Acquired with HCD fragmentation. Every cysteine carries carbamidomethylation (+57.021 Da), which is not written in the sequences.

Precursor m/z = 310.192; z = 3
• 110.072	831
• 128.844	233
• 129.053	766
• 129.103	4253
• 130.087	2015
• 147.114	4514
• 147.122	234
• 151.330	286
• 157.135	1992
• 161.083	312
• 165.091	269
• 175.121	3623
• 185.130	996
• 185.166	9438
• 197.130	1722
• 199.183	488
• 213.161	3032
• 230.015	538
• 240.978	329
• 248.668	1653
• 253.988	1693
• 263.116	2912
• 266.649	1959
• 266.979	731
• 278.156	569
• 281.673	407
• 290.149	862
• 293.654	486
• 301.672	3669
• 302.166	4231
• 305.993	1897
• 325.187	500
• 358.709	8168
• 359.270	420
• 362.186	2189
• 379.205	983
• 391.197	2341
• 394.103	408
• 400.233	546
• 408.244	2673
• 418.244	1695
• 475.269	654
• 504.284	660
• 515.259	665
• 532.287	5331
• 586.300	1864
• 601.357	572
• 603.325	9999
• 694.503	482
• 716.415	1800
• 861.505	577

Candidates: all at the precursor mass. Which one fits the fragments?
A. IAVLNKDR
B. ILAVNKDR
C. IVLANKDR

Chosen: C (IVLANKDR). The b and y ion matches total 7 for A, 6 for B and 11 for C.

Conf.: 99%
Peak assignments:
- 157.135: int(LA-CO)
- 175.121: y1
- 185.130: int(LA)
- 185.166: a2
- 213.161: b2
- 266.649: y4²⁺
- 290.149: y2
- 293.654: y5-NH3²⁺
- 302.166: y5²⁺
- 358.709: y6²⁺
- 400.233: y3-H2O
- 408.244: y7²⁺
- 418.244: y3
- 515.259: y4-NH3
- 532.287: y4
- 586.300: y5-NH3
- 603.325: y5
- 716.415: y6